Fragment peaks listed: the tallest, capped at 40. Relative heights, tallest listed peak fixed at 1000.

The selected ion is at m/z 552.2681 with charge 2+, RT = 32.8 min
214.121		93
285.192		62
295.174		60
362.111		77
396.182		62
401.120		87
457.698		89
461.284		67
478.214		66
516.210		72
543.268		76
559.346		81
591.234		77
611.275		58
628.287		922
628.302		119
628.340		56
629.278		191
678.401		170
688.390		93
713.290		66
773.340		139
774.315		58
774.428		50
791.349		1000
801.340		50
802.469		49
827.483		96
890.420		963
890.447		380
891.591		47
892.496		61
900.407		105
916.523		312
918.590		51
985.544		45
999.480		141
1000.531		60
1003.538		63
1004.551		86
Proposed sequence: NVVYPLY(ph)R
Confidence in the match: 90%
Other possibilities: none close
Molecular formula: C49H75N12O15P | Explained intensity: 53% | Backbone bonds with an ion: 3 of 7 | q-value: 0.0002 | Protein: Large ribosomal subunit protein uL23m (MRPL23, Q16540) | Residues: 4-11 | Neutral mass: 1102.522 Da | Order taken from the database: N1-V2, P5-R8
Annotated peaks:
* 214.121 = b2
* 285.192 = a3
* 295.174 = b3-H2O
* 396.182 = y5²⁺
* 401.120 = y2-NH3
* 543.268 = prec-H2O²⁺
* 628.287 = y4
* 774.315 = y5-NH3
* 791.349 = y5
* 890.420 = y6

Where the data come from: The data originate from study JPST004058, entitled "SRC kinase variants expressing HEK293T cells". Sample species: Homo sapiens. Experimental condition: strain: HEK293T; material: cell lysate; extract: TiO2 phosphopeptide enrichment. The proteins had been digested by trypsin.